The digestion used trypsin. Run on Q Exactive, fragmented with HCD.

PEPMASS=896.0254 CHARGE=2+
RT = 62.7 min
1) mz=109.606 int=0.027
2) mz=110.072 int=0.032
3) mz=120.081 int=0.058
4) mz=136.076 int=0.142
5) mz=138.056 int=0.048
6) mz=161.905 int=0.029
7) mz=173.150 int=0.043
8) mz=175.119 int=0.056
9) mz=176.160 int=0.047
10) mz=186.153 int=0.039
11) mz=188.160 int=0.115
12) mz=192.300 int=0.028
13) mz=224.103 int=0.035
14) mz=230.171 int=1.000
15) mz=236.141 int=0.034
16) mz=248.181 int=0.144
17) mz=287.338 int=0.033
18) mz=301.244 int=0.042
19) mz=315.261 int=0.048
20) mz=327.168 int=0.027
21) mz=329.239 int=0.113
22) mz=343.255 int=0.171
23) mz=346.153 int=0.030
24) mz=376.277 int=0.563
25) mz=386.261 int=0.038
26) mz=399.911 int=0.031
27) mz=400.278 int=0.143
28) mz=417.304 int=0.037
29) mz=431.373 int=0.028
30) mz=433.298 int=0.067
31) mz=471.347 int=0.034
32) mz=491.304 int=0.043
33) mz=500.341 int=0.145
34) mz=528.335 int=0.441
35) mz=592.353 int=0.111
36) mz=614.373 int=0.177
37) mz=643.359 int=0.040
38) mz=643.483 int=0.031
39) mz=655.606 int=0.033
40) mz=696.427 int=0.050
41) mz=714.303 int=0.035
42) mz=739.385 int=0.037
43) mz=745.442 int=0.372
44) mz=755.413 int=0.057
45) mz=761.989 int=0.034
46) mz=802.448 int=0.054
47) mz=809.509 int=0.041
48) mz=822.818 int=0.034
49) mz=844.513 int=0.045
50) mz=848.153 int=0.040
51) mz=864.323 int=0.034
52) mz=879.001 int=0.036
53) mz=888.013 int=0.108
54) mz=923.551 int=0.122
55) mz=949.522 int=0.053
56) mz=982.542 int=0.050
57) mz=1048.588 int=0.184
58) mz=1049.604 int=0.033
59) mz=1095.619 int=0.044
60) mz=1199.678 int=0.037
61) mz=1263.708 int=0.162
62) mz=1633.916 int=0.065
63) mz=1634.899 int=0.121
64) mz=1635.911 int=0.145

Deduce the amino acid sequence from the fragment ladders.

The neutral mass of the precursor (m/z 896.0254, 2+) is 1790.036 Da.

With water plus a proton (19.018) as the starting point, the y ladder from the C-terminus reads:
y1 376.277: +357.259 = K(+229.16)
y2 491.304: +115.027 = D
y3 592.353: +101.049 = T
y4 755.413: +163.060 = Y
y6 982.542: +227.129 = perhaps A + R, or L/I + N, or Q + V (order unknown)
y7 1095.619: +113.077 = L/I
y9 1263.708: +168.089 = perhaps A + P (order unknown)
Remaining mass between the last y ion and MH+: 527.34 = a gap (residues unknown)

Starting from a proton (1.007), the b series reads from the N-terminus:
b1 343.255: +342.248 = L/I with the terminal +229.16
b2 400.278: +57.023 = G
b3 528.335: +128.057 = Q
b5 696.427: +168.092 = perhaps A + P (order unknown)
b6 809.509: +113.082 = L/I
b7 923.551: +114.042 = N

Across the two ladders, b 923.551 to the complement of y 755.413: 113.09 = L/I

Together the steps give (tmt)-LGQ(168.092 Da)LNLYTDK(tmt), with each open stretch written as its mass. Mass does not tell L from I, so L stands for either.

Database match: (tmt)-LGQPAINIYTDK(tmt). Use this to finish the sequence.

168.092 = PA (calculated 168.090)
Calculated mass 1790.034 Da; observed 1790.036 Da.

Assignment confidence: very strong
Annotation:
immonium Y	136.076
tag ion	230.171
a1	315.261
b1	343.255
y1	376.277
b2	400.278
y2	491.304
a3	500.341
b3	528.335
y3	592.353
b5	696.427
y4	755.413
b6	809.509
b7	923.551
y6	982.542
y7	1095.619
y9	1263.708
Looks chimeric with: (tmt)-VGLDTSFVPNTGK(tmt), charge 2, m/z 897.01; its peaks: b2 386.261, y2 433.298, b4 614.373, y5 745.442, b6 802.448, y6 844.513, b7 949.522, b8 1048.588